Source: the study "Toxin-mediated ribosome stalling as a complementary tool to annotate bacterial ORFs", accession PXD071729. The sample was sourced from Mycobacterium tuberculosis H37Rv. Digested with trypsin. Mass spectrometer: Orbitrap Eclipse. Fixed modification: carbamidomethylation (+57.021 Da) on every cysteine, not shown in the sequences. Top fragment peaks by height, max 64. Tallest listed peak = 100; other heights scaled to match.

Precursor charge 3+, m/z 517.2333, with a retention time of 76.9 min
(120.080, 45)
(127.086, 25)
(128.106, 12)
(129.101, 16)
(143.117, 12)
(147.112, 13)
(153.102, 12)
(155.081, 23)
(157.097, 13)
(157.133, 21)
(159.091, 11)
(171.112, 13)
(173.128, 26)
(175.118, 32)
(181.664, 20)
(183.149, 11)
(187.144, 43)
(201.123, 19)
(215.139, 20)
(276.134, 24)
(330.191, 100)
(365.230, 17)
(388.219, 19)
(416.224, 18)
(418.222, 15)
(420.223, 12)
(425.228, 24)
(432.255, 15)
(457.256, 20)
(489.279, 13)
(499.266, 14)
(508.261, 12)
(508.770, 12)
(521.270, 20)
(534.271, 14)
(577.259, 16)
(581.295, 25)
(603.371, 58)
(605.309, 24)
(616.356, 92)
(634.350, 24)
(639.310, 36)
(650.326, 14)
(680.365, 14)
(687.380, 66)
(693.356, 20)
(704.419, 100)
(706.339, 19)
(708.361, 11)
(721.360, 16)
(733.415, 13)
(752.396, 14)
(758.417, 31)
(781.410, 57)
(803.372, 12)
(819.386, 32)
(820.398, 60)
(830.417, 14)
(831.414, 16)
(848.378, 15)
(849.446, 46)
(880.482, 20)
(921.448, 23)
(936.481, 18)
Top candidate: VSNTDSDAHEVGYR
Confidence in the match: 0.60
Also possible: other (confidence 0.40)
Measured neutral mass: 1548.678 Da
Peak labels: {"y1": 175.118, "y5-H2O": 605.309, "y7": 831.414}
Probably co-isolated: GPVTVYGVDK/2 at m/z 517.78, with y1 147.112, b2 155.081, y5 581.295, y6 680.365, y7 781.410, y8 880.482